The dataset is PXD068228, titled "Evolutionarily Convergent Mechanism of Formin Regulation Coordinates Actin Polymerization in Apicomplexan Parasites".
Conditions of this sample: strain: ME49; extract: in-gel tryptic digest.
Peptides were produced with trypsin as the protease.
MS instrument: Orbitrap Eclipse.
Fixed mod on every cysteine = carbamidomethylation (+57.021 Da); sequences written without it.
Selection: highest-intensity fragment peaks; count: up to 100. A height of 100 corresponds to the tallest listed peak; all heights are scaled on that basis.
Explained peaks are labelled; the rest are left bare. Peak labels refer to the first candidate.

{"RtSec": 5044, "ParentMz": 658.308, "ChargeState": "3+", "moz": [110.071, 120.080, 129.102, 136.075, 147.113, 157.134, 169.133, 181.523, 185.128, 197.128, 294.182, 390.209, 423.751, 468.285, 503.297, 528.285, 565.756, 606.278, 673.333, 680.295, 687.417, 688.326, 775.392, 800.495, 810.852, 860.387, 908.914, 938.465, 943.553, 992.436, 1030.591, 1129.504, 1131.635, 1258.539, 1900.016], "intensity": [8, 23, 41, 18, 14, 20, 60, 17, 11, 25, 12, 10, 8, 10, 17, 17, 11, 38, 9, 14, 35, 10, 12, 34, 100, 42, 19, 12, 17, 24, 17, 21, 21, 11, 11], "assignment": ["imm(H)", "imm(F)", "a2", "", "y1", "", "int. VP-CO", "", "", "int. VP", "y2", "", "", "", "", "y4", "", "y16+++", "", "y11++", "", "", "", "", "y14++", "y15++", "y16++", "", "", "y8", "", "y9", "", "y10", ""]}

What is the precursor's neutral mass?
With 1.00728 as the proton mass, (m/z − 1.00728) × 3 = 1971.902 Da.

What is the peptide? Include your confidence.
1. GVPVGGFTEHSDFDFSFK (prob. 99%)